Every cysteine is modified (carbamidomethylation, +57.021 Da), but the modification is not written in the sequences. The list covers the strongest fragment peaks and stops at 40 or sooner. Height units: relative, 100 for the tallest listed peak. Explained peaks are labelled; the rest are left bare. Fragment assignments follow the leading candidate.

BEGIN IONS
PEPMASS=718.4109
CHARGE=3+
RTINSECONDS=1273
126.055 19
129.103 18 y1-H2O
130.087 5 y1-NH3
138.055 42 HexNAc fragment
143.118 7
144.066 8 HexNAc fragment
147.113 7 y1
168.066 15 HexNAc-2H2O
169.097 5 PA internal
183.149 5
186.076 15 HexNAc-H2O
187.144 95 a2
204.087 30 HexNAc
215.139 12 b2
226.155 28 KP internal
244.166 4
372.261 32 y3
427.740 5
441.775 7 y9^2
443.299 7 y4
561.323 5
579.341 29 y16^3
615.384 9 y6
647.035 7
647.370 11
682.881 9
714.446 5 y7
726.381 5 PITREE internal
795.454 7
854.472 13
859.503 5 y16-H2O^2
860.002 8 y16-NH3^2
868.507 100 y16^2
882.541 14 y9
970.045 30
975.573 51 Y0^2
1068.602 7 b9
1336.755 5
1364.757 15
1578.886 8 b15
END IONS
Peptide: TIPITREEKPAVTAAPKK and O-linked sugar of composition HexNAc1 (+203.079 Da), position not fixed by the fragments 90%
Observed mass: 2152.211 Da

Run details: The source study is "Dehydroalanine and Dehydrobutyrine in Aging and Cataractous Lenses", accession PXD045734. The biological material was derived from Homo sapiens. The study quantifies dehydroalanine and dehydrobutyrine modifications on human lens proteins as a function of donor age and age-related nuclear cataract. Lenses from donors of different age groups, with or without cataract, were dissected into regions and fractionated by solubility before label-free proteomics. Recorded for this sample: material: lens fiber cells; extract: urea-insoluble fraction. Digestion of the proteins employed trypsin. Measured on Q Exactive (HCD).